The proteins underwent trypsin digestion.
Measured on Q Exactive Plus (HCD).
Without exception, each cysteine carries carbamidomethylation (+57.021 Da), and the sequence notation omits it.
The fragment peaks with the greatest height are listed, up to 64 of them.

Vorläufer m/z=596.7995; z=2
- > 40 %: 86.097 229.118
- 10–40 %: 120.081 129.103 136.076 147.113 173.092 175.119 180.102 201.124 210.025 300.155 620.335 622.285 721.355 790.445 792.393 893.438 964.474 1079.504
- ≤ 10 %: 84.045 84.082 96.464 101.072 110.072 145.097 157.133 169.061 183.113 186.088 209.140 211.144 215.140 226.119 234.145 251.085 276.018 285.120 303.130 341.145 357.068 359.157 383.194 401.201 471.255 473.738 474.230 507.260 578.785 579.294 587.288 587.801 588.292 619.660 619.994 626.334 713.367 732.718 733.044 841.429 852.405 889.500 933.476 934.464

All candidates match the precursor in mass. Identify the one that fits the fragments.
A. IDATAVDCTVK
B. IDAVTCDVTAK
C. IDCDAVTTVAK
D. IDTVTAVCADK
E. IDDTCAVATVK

Selected: A, IDATAVDCTVK.

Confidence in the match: 99%
Peak assignments:
147.113  y1
507.260  y4
622.285  y5
721.355  y6
792.393  y7
893.438  y8
964.474  y9
1079.504  y10
229.118  b2
300.155  b3
401.201  b4
129.103  y1-H2O
303.130  y5-NH3++
473.738  y9-H2O++
474.230  y9-NH3++
383.194  b4-H2O
201.124  a2
145.097  int AT-CO
173.092  int AT
359.157  int DATA
84.082  imm(K-NH3)
86.097  imm(L/I)